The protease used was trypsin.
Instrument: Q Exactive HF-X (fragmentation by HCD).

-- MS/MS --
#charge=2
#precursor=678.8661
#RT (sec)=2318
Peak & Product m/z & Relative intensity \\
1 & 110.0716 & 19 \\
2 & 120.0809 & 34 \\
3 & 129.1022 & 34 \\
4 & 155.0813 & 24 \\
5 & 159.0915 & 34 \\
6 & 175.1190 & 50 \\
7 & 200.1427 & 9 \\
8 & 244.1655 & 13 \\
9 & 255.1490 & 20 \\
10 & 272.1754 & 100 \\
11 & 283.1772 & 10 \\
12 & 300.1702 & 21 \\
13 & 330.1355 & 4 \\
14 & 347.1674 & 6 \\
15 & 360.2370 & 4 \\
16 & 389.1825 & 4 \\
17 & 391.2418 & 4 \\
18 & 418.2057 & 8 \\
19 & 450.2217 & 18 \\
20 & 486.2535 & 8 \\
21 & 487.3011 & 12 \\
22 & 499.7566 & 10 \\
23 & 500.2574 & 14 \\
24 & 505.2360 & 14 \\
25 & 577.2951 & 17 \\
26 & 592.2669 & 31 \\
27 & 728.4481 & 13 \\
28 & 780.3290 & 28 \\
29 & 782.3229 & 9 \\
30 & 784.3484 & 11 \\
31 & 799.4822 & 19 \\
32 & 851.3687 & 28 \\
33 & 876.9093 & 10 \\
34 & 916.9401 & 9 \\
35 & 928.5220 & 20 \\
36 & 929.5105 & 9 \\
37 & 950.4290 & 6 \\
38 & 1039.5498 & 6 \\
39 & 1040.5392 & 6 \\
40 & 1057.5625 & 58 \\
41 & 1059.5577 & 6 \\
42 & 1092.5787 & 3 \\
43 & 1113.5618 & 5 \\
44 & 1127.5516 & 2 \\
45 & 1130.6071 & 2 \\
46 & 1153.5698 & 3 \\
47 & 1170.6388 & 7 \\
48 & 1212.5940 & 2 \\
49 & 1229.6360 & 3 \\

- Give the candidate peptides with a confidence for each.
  {"WIEEAQLSRPK": "99%"}

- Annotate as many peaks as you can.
  - y1-H2O, 129.1022
- immonium W, 159.0915
- y2, 244.1655
- a2, 272.1754
- b2, 300.1702
- y7-H2O++, 391.2418
- y4, 487.3011
- y6, 728.4481
- y7, 799.4822
- y8, 928.5220
- y9-H2O, 1039.5498
- y9-NH3, 1040.5392
- y9, 1057.5625
- b9, 1113.5618
- y10, 1170.6388

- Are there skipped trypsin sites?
  None.

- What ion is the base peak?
  m/z 272.1754: a2, the first 2 residues (WI), charge 1+, minus CO.

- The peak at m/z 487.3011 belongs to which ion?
  At m/z 487.3011 the ion is y4, which denotes the last 4 residues (SRPK), charge 1+.